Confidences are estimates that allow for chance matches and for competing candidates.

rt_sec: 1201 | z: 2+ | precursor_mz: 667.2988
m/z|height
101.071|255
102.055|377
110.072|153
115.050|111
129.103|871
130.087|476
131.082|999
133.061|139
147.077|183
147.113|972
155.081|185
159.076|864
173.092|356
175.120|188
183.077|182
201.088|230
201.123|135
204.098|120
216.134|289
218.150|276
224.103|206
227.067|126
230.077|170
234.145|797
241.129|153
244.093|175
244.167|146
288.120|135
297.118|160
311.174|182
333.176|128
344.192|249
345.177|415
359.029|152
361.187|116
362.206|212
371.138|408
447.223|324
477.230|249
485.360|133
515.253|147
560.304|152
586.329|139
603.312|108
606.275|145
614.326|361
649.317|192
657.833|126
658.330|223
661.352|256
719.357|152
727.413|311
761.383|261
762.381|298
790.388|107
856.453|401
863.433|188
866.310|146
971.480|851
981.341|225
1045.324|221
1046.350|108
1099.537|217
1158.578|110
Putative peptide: EANDNETINDAK
Confidence: confident, 99%
Mods: none
Formula: C52H84N16O25
Theoretical neutral mass: 1332.5794 Da
Precursor mass error: +2.8 ppm
Matched intensity: 29%
Species: Caenorhabditis elegans
Order taken from the database: E1-A2, N3-N5
Ions assigned: 147.113 (y1 +K); 218.150 (y2 +A); 333.176 (y3 +D); 447.223 (y4 +N); 560.304 (y5 +I); 661.352 (y6 +T); 790.388 (y7 +E); 201.088 (b2 +EA); 129.103 (y1-H2O); 130.087 (y1-NH3); 201.123 (y2-NH3); 183.077 (b2-H2O); 297.118 (b3-H2O); 102.055 (a1); 173.092 (a2)

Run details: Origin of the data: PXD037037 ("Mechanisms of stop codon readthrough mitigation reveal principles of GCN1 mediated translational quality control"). Species listed for the study: Caenorhabditis elegans and Homo sapiens. Proteolysis: trypsin. Acquisition: HCD on Q Exactive HF.